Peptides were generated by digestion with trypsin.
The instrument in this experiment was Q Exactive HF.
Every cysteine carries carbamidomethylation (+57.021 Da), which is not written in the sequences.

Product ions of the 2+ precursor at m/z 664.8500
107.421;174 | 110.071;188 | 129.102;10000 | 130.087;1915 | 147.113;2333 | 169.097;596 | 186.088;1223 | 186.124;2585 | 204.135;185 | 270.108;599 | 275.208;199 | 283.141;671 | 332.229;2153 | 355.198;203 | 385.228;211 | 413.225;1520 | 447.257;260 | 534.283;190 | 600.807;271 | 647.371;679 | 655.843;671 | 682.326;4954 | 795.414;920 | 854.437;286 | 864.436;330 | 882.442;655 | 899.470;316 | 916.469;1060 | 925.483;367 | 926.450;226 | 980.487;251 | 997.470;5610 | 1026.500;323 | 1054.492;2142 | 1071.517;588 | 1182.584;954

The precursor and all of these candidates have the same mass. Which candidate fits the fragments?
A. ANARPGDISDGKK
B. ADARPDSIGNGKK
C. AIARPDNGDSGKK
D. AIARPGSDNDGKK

A

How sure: 0.99
Peak labels: 147.113 is y1; 275.208 is y2; 332.229 is y3; 447.257 is y4; 534.283 is y5; 647.371 is y6; 916.469 is y9; 186.088 is b2; 413.225 is b4; 682.326 is b7; 795.414 is b8; 882.442 is b9; 997.470 is b10; 1054.492 is b11; 1182.584 is b12; 129.102 is y1-18; 130.087 is y1-17; 864.436 is b9-18; 385.228 is a4; 1026.500 is a11; 655.843 is parent-18^2; 186.124 is internal-GK; 270.108 is internal-PGD